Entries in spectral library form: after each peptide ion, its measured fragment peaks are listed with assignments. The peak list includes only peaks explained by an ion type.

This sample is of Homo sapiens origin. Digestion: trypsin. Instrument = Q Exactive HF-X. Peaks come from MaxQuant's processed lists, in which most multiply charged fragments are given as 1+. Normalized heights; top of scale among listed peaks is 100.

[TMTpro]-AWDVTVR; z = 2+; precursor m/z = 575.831
474.304 100.00% = y4
175.119 74.04% = y1
677.359 55.51% = b3
1150.656 25.71% = parent
376.252 17.73% = b1
257.161 13.53% = y2-NH3
302.114 12.66% = int WD
158.093 12.23% = y1-NH3
201.124 11.83% = int VT
776.428 11.53% = b4
173.129 11.51% = int VT-CO
159.092 10.63% = immonium W
305.214 8.23% = whole tag
274.188 8.07% = y2
375.235 7.47% = y3
877.475 7.40% = b5
775.410 6.97% = y6
358.209 6.83% = y3-NH3
859.464 6.75% = b5-H2O
112.087 6.16% = immonium R-NH3
562.332 5.60% = b2
401.183 5.45% = int WDV
456.293 5.21% = y4-H2O
348.256 4.83% = a1
183.113 4.47% = int VT-H2O
589.331 4.42% = y5
572.305 3.96% = y5-NH3
457.277 3.95% = y4-NH3
502.231 3.82% = int WDVT
Chance of being right: 99%